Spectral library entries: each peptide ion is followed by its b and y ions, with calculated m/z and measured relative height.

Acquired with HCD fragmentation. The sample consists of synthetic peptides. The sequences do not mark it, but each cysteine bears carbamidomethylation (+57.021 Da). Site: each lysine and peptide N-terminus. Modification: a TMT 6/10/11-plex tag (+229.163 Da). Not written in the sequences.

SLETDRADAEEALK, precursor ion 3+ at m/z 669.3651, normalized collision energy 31
BEGIN PEAKS
559.2880   1.000 (b8^2+)
616.3458   0.470 (y9^2+)
889.5192   0.470 (y6)
376.2757   0.270 (y1)
724.3831   0.270 (y11^2+)
775.4035   0.260 (b5)
560.3969   0.230 (y3)
659.3278   0.200 (b10^2+)
689.4395   0.200 (y4)
723.8491   0.200 (b11^2+)
489.3598   0.160 (y2)
466.2560   0.140 (b6^2+)
759.3677   0.120 (b12^2+)
815.9097   0.100 (b13^2+)
818.4821   0.100 (y5)
845.4465   0.090 (y13^2+)
317.2022   0.070 (b1)
594.8065   0.060 (b9^2+)
660.3766   0.060 (b4)
1075.5833   0.060 (y8)
430.2863   0.050 (b2)
788.9044   0.050 (y12^2+)
1004.5461   0.040 (y7)
501.7745   0.030 (b7^2+)
1117.5687   0.020 (b8)
673.8593   0.010 (y10^2+)
END PEAKS

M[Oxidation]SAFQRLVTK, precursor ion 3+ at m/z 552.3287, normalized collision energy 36
BEGIN PEAKS
477.3234   1.000 (y2)
596.3742   1.000 (y8^2+)
639.8902   0.833 (y9^2+)
576.3918   0.667 (y3)
689.4759   0.667 (y4)
376.2757   0.333 (y1)
535.2748   0.167 (b3)
END PEAKS

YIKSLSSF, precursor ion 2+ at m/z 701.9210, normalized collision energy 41
BEGIN PEAKS
393.2336   1.000 (b1)
506.3176   0.510 (b2)
475.8074   0.470 (b4^2+)
897.5243   0.310 (y6)
532.3494   0.250 (b5^2+)
1010.6083   0.230 (y7)
575.8654   0.180 (b6^2+)
166.0863   0.100 (y1)
619.3815   0.100 (b7^2+)
950.6075   0.080 (b4)
253.1183   0.070 (y2)
END PEAKS

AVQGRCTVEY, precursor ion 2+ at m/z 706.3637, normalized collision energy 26
BEGIN PEAKS
615.8267   1.000 (b9^2+)
1111.5200   0.250 (y9)
551.3055   0.190 (b8^2+)
1012.4517   0.180 (y8)
301.2073   0.140 (b1)
400.2757   0.120 (b2)
884.3931   0.120 (y7)
528.3343   0.100 (b3)
371.2321   0.070 (b5^2+)
501.7712   0.070 (b7^2+)
1101.6036   0.070 (b8)
451.2474   0.060 (b6^2+)
182.0812   0.040 (y1)
311.1237   0.040 (y2)
741.4569   0.030 (b5)
END PEAKS

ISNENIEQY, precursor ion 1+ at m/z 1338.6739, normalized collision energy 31
BEGIN PEAKS
787.4147   1.000 (b5)
673.3718   0.470 (b4)
343.2543   0.410 (b1)
900.4988   0.400 (b6)
1029.5414   0.340 (b7)
544.3292   0.260 (b3)
430.2863   0.240 (b2)
1157.6000   0.100 (b8)
182.0812   0.020 (y1)
310.1397   0.020 (y2)
END PEAKS

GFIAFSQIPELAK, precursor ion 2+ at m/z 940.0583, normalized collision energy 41
BEGIN PEAKS
434.2601   1.000 (b2)
618.3813   0.800 (b4)
786.4922   0.790 (y5)
376.2757   0.670 (y1)
547.3442   0.650 (b3)
287.1917   0.440 (b1)
447.3128   0.360 (y2)
765.4497   0.280 (b5)
560.3969   0.270 (y3)
980.5403   0.250 (b7)
852.4817   0.200 (b6)
1093.6244   0.070 (b8)
899.5764   0.060 (y6)
689.4395   0.040 (y4)
END PEAKS

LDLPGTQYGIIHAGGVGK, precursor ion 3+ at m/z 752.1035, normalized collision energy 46
BEGIN PEAKS
458.2812   1.000 (b2)
571.3653   0.640 (b3)
646.4086   0.330 (y5)
433.2972   0.300 (y2)
717.4457   0.300 (y6)
376.2757   0.170 (y1)
725.4395   0.170 (b5)
954.5458   0.140 (b7)
343.2543   0.120 (b1)
826.4872   0.120 (b6)
1174.6306   0.110 (b9)
589.3871   0.100 (y4)
854.5046   0.080 (y7)
532.3656   0.050 (y3)
427.7559   0.040 (y7^2+)
668.4180   0.030 (b4)
1117.6091   0.030 (b8)
1287.7146   0.020 (b10)
967.5886   0.010 (y8)
1137.6942   0.010 (y10)
END PEAKS